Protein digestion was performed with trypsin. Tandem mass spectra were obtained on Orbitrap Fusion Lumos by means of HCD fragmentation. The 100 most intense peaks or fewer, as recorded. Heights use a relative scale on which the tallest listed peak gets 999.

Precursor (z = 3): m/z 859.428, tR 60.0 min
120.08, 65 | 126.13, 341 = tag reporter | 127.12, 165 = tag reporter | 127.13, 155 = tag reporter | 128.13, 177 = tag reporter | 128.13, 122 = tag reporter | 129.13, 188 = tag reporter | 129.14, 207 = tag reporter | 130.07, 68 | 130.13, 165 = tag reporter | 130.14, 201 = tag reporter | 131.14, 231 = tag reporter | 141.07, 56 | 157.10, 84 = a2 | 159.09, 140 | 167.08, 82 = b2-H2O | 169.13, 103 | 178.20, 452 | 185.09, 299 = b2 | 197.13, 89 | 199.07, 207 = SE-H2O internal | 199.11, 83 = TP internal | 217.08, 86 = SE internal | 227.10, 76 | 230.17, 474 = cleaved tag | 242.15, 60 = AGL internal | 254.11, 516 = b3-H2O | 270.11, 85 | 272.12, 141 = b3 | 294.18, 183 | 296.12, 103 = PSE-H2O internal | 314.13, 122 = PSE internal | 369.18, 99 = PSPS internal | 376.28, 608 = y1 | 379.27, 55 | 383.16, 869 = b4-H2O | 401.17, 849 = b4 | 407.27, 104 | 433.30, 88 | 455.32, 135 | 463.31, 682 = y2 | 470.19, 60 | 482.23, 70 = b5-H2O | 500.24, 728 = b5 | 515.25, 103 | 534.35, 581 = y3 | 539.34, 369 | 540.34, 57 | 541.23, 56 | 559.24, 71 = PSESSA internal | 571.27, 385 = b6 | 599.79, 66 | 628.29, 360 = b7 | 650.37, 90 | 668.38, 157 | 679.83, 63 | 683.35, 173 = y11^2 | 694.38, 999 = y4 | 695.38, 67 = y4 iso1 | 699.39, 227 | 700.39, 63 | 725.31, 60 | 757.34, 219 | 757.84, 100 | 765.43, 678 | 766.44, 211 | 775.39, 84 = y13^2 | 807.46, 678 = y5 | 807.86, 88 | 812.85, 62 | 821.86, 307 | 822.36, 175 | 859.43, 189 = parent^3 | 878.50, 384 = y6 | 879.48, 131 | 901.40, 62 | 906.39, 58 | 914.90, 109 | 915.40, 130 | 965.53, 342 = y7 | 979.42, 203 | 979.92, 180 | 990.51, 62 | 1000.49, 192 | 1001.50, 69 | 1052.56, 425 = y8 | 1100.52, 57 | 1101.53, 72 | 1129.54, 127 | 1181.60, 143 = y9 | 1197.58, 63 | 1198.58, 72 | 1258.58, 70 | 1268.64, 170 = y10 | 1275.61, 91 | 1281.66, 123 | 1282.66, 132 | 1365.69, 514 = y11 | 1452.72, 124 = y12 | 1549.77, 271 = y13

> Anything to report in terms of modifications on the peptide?
Yes, the peptide has acetylation on the N-terminus, carbamidomethylation on C22 and a TMT 6/10/11-plex tag on K25.

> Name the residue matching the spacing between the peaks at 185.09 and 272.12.
Gap of 87.03 observed, consistent with residue mass 87.03 for serine (S).

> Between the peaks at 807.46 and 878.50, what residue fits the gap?
The peaks are 71.04 apart, matching alanine (A) with residue mass 71.04.

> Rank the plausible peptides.
(+42.01)-AASEVAGLGAGTPSPSESSALC(+57.02)ASK(+229.16) - 99%